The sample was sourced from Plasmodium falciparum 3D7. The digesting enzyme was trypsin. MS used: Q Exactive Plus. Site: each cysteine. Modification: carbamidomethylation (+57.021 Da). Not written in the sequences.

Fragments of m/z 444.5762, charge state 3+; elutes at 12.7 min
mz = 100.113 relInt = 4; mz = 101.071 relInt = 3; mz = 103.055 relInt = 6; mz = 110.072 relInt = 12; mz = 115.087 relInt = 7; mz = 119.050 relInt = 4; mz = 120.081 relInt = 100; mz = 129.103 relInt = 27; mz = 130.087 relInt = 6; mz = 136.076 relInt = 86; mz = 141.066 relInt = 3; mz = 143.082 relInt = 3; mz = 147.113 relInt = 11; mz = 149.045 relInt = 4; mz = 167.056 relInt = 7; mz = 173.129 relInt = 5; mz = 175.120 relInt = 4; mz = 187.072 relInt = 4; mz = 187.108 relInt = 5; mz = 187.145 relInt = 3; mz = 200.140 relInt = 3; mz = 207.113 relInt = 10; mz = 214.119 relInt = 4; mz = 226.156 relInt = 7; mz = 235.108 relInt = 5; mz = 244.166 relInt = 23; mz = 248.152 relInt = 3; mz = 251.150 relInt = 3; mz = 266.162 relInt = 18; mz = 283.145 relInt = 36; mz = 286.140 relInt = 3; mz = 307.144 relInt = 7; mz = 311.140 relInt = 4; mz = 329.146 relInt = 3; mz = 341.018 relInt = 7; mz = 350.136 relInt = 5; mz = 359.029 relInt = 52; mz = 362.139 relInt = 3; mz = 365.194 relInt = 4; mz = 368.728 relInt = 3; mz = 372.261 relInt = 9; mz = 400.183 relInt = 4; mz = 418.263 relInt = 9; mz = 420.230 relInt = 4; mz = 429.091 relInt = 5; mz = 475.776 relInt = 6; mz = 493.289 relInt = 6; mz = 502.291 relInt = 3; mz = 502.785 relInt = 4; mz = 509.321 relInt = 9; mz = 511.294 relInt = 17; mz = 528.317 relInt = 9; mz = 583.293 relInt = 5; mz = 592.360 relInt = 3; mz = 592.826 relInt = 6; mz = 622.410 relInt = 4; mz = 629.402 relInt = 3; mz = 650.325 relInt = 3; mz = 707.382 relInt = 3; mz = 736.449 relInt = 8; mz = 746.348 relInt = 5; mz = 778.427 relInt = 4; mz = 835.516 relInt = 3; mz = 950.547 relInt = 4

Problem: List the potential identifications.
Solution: FYADVNIHKPK - near certain, 99%

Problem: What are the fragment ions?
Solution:
- 110.072: Imm-H
- 120.081: Imm-F
- 129.103: y1-H2O
- 130.087: y1-NH3
- 136.076: Imm-Y
- 147.113: y1
- 187.072: internal AD
- 207.113: internal YA-CO
- 214.119: internal VN
- 226.156: y2-H2O
- 235.108: internal YA
- 244.166: y2
- 251.150: internal IH
- 266.162: internal HK
- 283.145: a2
- 286.140: internal ADV
- 311.140: b2
- 329.146: internal DVN
- 350.136: internal YAD
- 365.194: internal NIH
- 368.728: y6++
- 372.261: y3
- 400.183: internal ADVN
- 418.263: y7++
- 475.776: y8++
- 493.289: internal NIHK
- 502.291: y9-H2O++
- 502.785: y9-NH3++
- 509.321: y4
- 511.294: y9++
- 592.826: y10++
- 622.410: y5
- 736.449: y6
- 835.516: y7
- 950.547: y8

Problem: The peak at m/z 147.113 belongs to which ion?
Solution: m/z 147.113 is identified as y1, representing the last residue (K), charge 1+.